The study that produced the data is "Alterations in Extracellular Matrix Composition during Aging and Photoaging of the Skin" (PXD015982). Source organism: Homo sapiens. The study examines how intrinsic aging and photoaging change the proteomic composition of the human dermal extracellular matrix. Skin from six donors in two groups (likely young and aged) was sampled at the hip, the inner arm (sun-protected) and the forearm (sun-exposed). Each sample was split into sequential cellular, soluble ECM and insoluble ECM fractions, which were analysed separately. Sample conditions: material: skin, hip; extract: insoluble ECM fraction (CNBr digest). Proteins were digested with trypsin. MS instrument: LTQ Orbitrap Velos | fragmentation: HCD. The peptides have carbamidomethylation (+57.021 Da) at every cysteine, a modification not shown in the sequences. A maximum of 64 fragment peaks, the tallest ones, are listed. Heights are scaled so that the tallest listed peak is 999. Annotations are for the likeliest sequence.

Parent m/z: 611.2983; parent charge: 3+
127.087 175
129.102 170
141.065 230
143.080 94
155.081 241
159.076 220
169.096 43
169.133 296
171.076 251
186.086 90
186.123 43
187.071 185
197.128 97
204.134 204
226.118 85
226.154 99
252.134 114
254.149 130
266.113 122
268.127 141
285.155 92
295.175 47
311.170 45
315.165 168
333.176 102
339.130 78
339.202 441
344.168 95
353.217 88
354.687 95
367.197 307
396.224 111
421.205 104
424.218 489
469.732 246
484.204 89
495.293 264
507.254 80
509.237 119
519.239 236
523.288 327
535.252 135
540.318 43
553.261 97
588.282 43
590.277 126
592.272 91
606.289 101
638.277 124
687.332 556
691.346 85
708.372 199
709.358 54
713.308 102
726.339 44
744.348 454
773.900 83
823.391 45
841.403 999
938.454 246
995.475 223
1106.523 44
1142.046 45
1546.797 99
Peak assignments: y2 (204.13) | y3 (333.18) | y5 (519.24) | y6 (590.28) | y7 (687.33) | y7^2 (344.17) | y8 (744.35) | y9 (841.40) | y9^2 (421.21) | y10 (938.45) | y10^2 (469.73) | y11 (995.48) | b2 (187.07) | b6 (553.26) | y1-H2O (129.10) | y2-H2O (186.12) | y3-H2O (315.17) | y8-H2O (726.34) | y9-H2O (823.39) | b4-H2O (339.13) | b6-H2O (535.25) | b7-H2O (592.27) | b8-H2O (691.35) | a2 (159.08) | int(GP-CO) (127.09) | int(P(+15.99)G-CO) (143.08) | int(GP) (155.08) | int(PA) (169.10) | int(PV-CO) (169.13) | int(P(+15.99)G) (171.08) | int(QG) (186.09) | int(PV) (197.13) | int(GPA) (226.12) | int(GPP) (252.13) | int(GPV) (254.15) | int(P(+15.99)GP) (268.13) | int(GVQ) (285.16) | int(GPVG) (311.17) | int(PVGV) (353.22) | int(P(+15.99)GPV) (367.20) | int(P(+15.99)GPVG) (424.22) | int(PAGEE) (484.20) | int(PGPAGE) (509.24) | int(P(+15.99)GPVGV) (523.29)
First choice: GEP(+15.99)GPVGVQGPPGPAGEEGK
Chance of being right: 70%